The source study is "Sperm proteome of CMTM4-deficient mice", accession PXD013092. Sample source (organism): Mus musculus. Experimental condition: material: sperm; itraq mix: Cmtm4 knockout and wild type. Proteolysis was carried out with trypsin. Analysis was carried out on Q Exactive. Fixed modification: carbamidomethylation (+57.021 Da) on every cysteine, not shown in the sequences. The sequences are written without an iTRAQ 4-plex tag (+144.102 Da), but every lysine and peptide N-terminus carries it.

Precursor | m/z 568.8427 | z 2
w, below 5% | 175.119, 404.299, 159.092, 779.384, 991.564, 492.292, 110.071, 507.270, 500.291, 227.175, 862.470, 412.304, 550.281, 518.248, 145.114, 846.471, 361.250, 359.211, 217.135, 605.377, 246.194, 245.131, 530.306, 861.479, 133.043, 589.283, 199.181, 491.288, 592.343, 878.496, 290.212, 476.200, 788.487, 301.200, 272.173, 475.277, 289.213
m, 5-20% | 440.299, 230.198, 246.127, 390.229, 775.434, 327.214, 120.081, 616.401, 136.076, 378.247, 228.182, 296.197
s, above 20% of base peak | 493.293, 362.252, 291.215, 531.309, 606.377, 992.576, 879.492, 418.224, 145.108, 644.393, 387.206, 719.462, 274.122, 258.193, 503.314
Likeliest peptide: LCLIMAK [high, 99%]
Formula: C45[13C]6H93N11[15N]2O11S2; Explained intensity: 80%; Backbone bonds with an ion: 6 of 6; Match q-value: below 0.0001
Ion assignments: 291.215 y1, 362.252 y2, 493.293 y3, 606.377 y4, 719.462 y5, 879.492 y6, 258.193 b1, 418.224 b2, 531.309 b3, 644.393 b4, 775.434 b5, 846.471 b6, 862.470 y6-NH3, 230.198 a1, 390.229 a2, 503.314 a3, 616.401 a4, 199.181 int(LI-CO), 217.135 int(IM-CO), 227.175 int(LI), 245.131 int(IM), 246.127 int(CL-CO), 274.122 int(CL), 387.206 int(CLI), 518.248 int(CLIM), 133.043 imm(C(cam)), 145.108 cleaved tag